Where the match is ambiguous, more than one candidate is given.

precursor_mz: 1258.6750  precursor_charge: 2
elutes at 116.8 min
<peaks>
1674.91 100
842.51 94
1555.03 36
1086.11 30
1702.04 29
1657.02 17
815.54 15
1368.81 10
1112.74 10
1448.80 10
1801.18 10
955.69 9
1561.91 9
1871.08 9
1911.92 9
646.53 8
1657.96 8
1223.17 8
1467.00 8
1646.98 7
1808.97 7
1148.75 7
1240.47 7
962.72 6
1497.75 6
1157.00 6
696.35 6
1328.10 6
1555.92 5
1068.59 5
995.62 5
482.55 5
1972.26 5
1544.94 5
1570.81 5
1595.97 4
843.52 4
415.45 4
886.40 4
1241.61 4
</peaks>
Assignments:
  646.53 y6
  842.51 y8 +PV
  955.69 y9 +I
  1368.81 y13
  1555.03 y15 +GE
  1702.04 y16 +F
  1801.18 y17 +V
  815.54 b7
  962.72 b8 +F
  1148.75 b10 +GE
  1448.80 b13 +NGE
  1561.91 b14 +L
  1674.91 b15 +I
  1871.08 b17 +PV
  1972.26 b18 +T
  1544.94 b14-NH3
  1657.02 b15-H2O
  1646.98 a15
  843.52 y8 isotope
  1555.92 y15 isotope
Likeliest peptide: [Carbamidomethyl]-KIGMTQVFGENGELIPVTVVEAK (0.60)

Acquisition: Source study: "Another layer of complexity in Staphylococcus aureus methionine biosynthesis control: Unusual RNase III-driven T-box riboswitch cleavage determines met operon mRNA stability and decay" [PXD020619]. Organism(s): Staphylococcus aureus subsp. aureus str. Newman. The protein sample was treated with trypsin for digestion. Precursor fragmentation: CID. Fragment tolerance: 0.5 m/z.